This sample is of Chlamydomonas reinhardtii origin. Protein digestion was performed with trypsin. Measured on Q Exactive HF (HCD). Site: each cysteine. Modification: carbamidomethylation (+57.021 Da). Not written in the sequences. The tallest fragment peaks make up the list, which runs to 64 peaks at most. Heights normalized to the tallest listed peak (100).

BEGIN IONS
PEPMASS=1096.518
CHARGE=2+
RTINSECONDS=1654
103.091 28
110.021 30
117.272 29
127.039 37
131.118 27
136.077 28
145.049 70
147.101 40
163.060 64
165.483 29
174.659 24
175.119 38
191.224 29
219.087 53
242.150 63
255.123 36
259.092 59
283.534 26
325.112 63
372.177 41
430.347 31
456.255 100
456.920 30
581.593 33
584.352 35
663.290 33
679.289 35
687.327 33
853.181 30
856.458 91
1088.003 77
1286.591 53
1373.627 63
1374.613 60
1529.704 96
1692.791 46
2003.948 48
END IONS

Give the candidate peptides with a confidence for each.
EELQYGVSNSNDGTNKPSPR [99%]

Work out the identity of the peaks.
y1 at 175.12; y4 at 456.26; y5 at 584.35; y8 at 856.46; y12 at 1286.59; y13 at 1373.63; y13++ at 687.33; y15 at 1529.70; y16 at 1692.79; b2 at 259.09; b3 at 372.18; b5 at 663.29; precursor-NH3++ at 1088.00; int. LQ at 242.15; immonium Y at 136.08